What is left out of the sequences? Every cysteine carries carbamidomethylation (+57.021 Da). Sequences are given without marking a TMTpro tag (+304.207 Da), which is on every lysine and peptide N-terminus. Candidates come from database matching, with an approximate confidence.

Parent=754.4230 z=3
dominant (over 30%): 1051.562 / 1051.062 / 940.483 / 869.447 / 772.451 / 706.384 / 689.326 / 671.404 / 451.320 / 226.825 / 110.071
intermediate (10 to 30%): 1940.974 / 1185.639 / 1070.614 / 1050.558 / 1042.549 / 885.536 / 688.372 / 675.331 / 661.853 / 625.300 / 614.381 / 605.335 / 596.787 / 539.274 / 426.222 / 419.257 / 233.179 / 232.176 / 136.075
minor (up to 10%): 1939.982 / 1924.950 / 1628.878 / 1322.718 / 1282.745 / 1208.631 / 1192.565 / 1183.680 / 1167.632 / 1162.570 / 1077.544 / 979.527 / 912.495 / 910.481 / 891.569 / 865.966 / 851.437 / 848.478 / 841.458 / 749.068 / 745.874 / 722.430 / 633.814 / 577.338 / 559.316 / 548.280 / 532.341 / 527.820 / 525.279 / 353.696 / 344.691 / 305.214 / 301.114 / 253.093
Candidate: NLTSQMVEYGQVKR, high
Explained intensity: 10% | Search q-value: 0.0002 | Measured neutral mass: 2260.247 Da | Order not fixed by the main ion series: S4-Q5, G10-R14
Assignments:
- y5, 891.569
- y6²⁺, 527.820
- y7, 1183.680
- y8, 1282.745
- y11, 1628.878
- b1, 419.257
- b2, 532.341
- b5, 848.478
- b6, 979.527
- immonium Y, 136.075
- intact tag, 305.214

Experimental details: Proteins were subjected to digestion with trypsin. The peptides were measured on Orbitrap Fusion Lumos.